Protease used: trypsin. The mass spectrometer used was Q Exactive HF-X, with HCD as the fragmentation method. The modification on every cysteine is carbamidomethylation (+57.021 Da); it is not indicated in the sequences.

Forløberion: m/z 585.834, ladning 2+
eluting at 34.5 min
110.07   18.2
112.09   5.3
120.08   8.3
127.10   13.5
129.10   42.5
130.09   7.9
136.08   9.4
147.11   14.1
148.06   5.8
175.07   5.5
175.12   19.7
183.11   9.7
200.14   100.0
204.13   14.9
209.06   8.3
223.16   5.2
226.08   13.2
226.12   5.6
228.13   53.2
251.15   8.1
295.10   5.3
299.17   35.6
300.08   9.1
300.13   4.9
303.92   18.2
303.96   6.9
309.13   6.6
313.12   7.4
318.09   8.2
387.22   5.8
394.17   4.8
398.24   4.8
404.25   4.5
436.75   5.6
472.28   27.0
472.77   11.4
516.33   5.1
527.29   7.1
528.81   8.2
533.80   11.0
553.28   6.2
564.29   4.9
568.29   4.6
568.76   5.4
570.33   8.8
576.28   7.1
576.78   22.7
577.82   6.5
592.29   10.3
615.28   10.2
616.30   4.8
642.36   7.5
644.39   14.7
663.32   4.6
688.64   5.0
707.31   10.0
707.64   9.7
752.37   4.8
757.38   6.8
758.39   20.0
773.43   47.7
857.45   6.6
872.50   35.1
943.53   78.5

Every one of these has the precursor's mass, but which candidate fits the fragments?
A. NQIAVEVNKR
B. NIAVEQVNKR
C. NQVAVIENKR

The answer is B, NIAVEQVNKR. A count of matched b and y ions gives 3 for A, 14 for B and 2 for C.

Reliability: 99%
Peak labels: imm(R-NH3) (112.09) | y1 (175.12) | a2 (200.14) | b2 (228.13) | b3 (299.17) | y6^2+ (387.22) | b4 (398.24) | y7^2+ (436.75) | y8^2+ (472.28) | y4 (516.33) | b5 (527.29) | y9^2+ (528.81) | y5 (644.39) | y6 (773.43) | y7 (872.50) | y8 (943.53)